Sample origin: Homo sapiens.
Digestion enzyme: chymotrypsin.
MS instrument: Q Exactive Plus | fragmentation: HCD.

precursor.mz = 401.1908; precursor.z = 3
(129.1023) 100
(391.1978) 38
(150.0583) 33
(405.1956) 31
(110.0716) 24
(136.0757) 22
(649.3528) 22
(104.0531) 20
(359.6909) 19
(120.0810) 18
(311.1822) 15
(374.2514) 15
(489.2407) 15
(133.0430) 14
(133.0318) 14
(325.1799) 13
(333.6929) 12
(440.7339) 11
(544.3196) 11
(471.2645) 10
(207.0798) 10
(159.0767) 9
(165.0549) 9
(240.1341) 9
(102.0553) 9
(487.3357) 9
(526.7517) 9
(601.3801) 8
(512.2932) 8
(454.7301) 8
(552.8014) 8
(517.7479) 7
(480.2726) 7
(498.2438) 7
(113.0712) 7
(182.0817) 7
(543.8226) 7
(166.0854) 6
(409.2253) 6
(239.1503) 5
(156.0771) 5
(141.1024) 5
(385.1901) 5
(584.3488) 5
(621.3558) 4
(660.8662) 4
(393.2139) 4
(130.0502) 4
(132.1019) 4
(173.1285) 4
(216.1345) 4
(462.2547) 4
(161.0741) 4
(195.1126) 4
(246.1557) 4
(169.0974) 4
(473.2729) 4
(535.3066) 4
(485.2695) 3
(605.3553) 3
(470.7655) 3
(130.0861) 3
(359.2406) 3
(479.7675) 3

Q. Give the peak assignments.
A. 150.06 [y1 +M], 207.08 [y2 +G], 512.29 [b5], 649.35 [b6 +H], 325.18 [b6++], 405.20 [b7++ +C(cam)], 454.73 [b8++ +V], 498.24 [b9++ +S], 526.75 [b10++ +G], 489.24 [b9-H2O++], 517.75 [b10-H2O++], 621.36 [a6], 104.05 [imm M], 110.07 [imm H], 133.04 [imm C(cam)]

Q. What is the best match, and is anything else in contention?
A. RIGQGHC(cam)VSGM
Estimated probability: 0.99

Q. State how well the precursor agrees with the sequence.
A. Taking 401.1903 as the calculated m/z, the error equals +1.1 ppm.

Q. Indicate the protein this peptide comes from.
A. Fibrillin-1 (FBN1, P35555), residues 2680 to 2690.

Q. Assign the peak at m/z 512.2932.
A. The annotation at m/z 512.2932 is b5, which stands for the first 5 residues (RIGQG), charge 1+.